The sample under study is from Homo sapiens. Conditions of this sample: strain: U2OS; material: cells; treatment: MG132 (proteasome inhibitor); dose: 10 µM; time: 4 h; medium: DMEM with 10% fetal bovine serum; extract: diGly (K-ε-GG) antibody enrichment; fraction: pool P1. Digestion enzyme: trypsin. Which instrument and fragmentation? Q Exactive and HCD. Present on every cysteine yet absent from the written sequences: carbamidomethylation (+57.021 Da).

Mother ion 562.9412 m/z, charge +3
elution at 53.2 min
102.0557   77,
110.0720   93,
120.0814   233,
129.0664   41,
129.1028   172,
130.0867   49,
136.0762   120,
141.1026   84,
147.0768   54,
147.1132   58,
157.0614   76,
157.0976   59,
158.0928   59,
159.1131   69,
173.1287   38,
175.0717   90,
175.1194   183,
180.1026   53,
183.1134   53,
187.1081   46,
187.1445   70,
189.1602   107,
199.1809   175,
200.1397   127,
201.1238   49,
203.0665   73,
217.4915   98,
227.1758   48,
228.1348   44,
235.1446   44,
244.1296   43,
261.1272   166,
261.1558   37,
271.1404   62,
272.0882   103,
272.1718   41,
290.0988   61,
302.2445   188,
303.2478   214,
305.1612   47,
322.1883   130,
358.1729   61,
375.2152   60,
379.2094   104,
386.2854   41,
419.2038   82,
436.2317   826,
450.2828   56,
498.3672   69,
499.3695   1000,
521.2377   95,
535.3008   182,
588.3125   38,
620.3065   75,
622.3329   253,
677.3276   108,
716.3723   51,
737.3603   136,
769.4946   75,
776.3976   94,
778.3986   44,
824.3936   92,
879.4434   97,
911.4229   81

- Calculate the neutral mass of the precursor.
  With 1.00728 as the proton mass, (m/z − 1.00728) × 3 = 1685.802 Da.

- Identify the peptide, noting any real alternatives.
  DK[GG]YVGVSSDSVGGFR
Match confidence: 99%

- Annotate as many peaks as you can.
  imm(F) = 120.0814, internal VG-CO = 129.1028, imm(Y) = 136.0762, internal SS-CO = 147.0768, internal SS-H2O = 157.0614, internal VG = 157.0976, y1-NH3 = 158.0928, internal VS-CO = 159.1131, internal SS = 175.0717, y1 = 175.1194, internal VS = 187.1081, internal SD = 203.0665, internal GVS = 244.1296, internal SSD-H2O = 272.0882, internal SSD = 290.0988, y2-NH3 = 305.1612, y2 = 322.1883, b2 = 358.1729, y3 = 379.2094, y4-NH3 = 419.2038, y4 = 436.2317, b3 = 521.2377, y5 = 535.3008, b4 = 620.3065, y6 = 622.3329, b5 = 677.3276, y7 = 737.3603, b6 = 776.3976, y8 = 824.3936, y9 = 911.4229